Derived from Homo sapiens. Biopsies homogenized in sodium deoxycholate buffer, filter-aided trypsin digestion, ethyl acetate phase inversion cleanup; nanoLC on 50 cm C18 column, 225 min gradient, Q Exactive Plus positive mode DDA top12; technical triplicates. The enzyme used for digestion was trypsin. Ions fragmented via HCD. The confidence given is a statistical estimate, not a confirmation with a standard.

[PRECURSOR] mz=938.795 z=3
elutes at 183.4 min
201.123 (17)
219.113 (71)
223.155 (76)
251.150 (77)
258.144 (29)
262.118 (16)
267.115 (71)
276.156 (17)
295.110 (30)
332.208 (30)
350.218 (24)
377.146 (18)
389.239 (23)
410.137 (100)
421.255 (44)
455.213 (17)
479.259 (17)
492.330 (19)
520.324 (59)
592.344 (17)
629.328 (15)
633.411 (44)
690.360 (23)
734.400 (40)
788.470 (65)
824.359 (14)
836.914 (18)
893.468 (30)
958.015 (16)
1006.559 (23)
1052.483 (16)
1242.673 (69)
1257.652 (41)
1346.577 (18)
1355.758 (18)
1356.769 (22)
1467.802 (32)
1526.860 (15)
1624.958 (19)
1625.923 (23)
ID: YMDINFDFKGDPIGGHINNYLLEK picked at isotope +1 0.90
Modified residues: none
Calculated monoisotopic mass: 2812.3531 Da
Protein's organism: Homo sapiens
Neutral mass: 2813.363 Da (M+1 peak)
Residues the ladder does not order: Y1-M2, I4-D7, F8-D11, P12-I13, G14-H16, N18-L21, E23-K24
Identified fragments:
276.156	y2 +EK
389.239	y3 +L
893.468	y7
1006.559	y8 +I
1257.652	y11 +GGH
629.328	y11++
1467.802	y13 +PI
734.400	y13++
958.015	y17++
295.110	b2 +YM
410.137	b3 +D
1346.577	b11
258.144	y2-H2O
267.115	a2
377.146	internal NFD